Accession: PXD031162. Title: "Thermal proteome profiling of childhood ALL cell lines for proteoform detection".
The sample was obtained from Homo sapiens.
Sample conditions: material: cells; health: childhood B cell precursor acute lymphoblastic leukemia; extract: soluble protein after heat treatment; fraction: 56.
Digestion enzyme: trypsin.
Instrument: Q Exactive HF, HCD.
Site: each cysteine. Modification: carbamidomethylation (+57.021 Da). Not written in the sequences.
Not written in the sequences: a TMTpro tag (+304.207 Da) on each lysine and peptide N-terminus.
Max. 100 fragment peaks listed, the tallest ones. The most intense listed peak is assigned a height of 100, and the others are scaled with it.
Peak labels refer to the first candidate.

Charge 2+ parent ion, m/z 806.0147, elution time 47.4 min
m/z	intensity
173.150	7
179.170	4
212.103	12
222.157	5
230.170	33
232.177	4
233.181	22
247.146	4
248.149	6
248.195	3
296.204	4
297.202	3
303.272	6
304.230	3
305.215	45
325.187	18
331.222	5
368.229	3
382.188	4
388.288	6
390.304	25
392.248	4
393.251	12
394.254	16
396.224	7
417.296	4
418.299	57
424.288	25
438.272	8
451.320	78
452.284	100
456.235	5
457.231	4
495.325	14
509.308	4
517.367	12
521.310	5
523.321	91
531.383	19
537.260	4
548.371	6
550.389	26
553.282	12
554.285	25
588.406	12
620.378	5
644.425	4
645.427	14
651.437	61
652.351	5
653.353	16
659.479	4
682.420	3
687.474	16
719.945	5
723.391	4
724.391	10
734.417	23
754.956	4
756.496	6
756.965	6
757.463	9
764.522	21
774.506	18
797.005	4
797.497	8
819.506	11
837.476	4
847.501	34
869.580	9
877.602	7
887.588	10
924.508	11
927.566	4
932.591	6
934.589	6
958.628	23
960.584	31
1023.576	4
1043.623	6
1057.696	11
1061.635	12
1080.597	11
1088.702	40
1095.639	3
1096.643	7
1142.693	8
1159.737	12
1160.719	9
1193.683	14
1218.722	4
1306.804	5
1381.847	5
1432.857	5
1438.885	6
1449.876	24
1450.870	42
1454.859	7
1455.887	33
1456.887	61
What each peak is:
| m/z | ion |
|---|---|
| 451.320 | y1 +K |
| 550.389 | y2 +V |
| 651.437 | y3 +T |
| 764.522 | y4 +I |
| 877.602 | y5 +L |
| 1088.702 | y7 +PN |
| 1159.737 | y8 +A |
| 452.284 | b1 +F |
| 523.321 | b2 +A |
| 620.378 | b3 +P |
| 734.417 | b4 +N |
| 847.501 | b5 +L |
| 960.584 | b6 +I |
| 1061.635 | b7 +T |
| 1043.623 | b7-18 |
| 1142.693 | b8-18 |
| 424.288 | a1 |
| 495.325 | a2 |
| 819.506 | a5 |
| 932.591 | a6 |
| 797.005 | precursor-18^2+ |
| 797.497 | precursor-17^2+ |
| 212.103 | internal PN |
| 325.187 | internal PNL |
| 396.224 | internal APNL |
| 438.272 | internal PNLI |
| 305.215 | intact tag |
Interpretation: FAPNLITVK (confident, 99%)
Modifications: only the fixed ones | Chemical formula: C64[13C]14H129N13[15N]4O18 | Calculated monoisotopic mass: 1610.0053 Da | Error: +5.9 ppm | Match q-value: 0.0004 | From protein: RNA polymerase II subunit A C-terminal domain phosphatase (CTDP1, Q9Y5B0) | Location: 310-318 | Organism: Homo sapiens | Precursor neutral mass: 1610.015 Da | Residues the ladder does not order: none